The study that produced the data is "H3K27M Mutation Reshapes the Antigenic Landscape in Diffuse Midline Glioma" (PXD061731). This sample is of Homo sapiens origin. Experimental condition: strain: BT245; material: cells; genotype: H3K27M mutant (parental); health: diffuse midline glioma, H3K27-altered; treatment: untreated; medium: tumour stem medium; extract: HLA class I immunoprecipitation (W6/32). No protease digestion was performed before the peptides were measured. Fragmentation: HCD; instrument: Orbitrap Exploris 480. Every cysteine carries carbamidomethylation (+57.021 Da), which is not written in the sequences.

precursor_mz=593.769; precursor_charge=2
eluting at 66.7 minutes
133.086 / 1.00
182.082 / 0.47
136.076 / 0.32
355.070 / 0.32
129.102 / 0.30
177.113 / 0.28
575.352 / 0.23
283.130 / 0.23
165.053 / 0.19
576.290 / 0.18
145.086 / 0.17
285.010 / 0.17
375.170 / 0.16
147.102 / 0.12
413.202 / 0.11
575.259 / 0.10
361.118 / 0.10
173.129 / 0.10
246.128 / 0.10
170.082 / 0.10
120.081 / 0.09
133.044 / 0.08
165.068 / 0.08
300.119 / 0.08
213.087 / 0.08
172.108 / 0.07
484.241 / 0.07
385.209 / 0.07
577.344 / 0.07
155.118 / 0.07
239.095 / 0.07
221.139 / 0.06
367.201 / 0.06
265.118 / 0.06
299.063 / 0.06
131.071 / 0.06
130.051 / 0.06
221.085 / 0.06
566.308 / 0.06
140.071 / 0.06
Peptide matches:
1. ETSIAECLTY [0.60]
Precursor neutral mass: 1185.523 Da
Matched peaks: Imm-C(cam) (133.044), Imm-Y (136.076), y1 (182.082), b2-H2O (213.087), y2-H2O (265.118), y2 (283.130), b3-H2O (300.119), AEC internal (361.118), CLT internal (375.170), b4-H2O (413.202), b5-H2O (484.241)